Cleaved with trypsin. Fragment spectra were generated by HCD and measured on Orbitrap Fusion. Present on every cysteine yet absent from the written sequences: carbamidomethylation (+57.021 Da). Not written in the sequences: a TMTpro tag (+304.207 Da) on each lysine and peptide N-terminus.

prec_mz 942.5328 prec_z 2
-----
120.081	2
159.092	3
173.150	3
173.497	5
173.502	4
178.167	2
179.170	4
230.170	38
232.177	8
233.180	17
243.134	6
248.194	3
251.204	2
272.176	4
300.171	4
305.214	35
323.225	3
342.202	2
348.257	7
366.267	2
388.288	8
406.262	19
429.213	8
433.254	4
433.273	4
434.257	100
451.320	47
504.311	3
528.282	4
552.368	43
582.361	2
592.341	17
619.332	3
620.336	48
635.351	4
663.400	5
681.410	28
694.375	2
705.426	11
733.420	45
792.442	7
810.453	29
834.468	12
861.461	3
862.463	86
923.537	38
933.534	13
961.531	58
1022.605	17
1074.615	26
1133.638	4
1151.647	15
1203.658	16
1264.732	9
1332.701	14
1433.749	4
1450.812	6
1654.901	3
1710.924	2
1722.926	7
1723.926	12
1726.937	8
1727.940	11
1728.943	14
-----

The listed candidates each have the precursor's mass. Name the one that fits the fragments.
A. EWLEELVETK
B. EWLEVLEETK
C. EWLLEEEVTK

The answer is B.

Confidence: very strong
Marked peaks: 159.092 -> imm(W), 243.134 -> int(LE), 272.176 -> int(WL-CO), 300.171 -> int(WL), 305.214 -> whole tag, 342.202 -> int(LEV), 406.262 -> a1+, 429.213 -> int(WLE), 434.257 -> b1+, 451.320 -> y1+, 528.282 -> int(WLEV), 552.368 -> y2+, 592.341 -> a2+, 620.336 -> b2+, 663.400 -> y3-H2O+, 681.410 -> y3+, 705.426 -> a3+, 733.420 -> b3+, 792.442 -> y4-H2O+, 810.453 -> y4+, 834.468 -> a4+, 862.463 -> b4+, 923.537 -> y5+, 933.534 -> precursor-H2O++, 961.531 -> b5+, 1022.605 -> y6+, 1074.615 -> b6+, 1133.638 -> y7-H2O+, 1151.647 -> y7+, 1203.658 -> b7+, 1264.732 -> y8+, 1332.701 -> b8+, 1433.749 -> b9+, 1450.812 -> y9+